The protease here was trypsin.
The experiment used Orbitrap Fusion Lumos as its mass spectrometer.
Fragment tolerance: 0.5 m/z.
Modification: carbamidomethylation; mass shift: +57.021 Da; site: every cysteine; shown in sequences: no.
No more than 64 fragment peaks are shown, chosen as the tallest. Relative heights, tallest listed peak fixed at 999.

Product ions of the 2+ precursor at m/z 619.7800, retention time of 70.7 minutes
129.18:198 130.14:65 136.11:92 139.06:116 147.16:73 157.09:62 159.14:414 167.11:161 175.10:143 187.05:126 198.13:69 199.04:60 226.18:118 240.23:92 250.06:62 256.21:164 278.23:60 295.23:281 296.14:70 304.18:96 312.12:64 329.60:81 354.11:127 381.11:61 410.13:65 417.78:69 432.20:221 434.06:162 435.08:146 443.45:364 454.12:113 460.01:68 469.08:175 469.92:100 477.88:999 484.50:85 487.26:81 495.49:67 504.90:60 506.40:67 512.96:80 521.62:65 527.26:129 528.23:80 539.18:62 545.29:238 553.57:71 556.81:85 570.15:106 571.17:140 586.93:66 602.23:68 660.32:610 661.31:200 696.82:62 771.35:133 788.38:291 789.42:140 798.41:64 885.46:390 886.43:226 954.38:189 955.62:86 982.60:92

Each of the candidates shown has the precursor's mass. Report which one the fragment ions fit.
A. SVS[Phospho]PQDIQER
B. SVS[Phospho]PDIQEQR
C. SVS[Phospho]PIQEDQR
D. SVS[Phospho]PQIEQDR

Option: A; peptide: SVS[Phospho]PQDIQER. b and y ions that find a matching peak: 10 for A, 7 for B, 7 for C and 8 for D.

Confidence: 99%
Marked peaks: y8-H3PO4^2+ (477.88); y5 (660.32); a2 (159.14); y7 (885.46); y7^2+ (443.45); y6 (788.38); y4 (545.29); y7 isotope (886.43); y3 (432.20); y5 isotope (661.31); y8-H3PO4 (954.38); b3-H3PO4 (256.21); y1 (175.10); y6 isotope (789.42); y6-NH3 (771.35); b3 (354.11); b2 (187.05); y2 (304.18); y1-H2O (157.09)